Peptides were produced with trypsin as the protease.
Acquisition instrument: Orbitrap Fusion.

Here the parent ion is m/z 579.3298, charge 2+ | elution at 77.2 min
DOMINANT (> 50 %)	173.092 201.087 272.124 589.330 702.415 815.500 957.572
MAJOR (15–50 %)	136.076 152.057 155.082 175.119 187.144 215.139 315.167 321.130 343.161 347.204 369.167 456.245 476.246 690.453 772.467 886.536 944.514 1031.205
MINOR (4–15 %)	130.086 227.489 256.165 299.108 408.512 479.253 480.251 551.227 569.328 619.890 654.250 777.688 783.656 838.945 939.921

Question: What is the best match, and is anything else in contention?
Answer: AEAALLLETAR (very high)

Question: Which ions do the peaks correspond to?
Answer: y1 at 175.119; y3 at 347.204; y4 at 476.246; y5 at 589.330; y6 at 702.415; y7 at 815.500; y8 at 886.536; y9 at 957.572; b2 at 201.087; b3 at 272.124; b4 at 343.161; b5 at 456.245; b6 at 569.328; a2 at 173.092; a4 at 315.167; internal AAL at 256.165

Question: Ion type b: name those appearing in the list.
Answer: b2, b3, b4, b5 and b6.

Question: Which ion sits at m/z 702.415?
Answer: That's y6 at m/z 702.415, in other words the last 6 residues (LLETAR), charge 1+.

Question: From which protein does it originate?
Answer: Calponin-homology (CH) domain-containing protein (CHLRE_17g720500v5, A0A2K3CQA4), residues 828 to 838.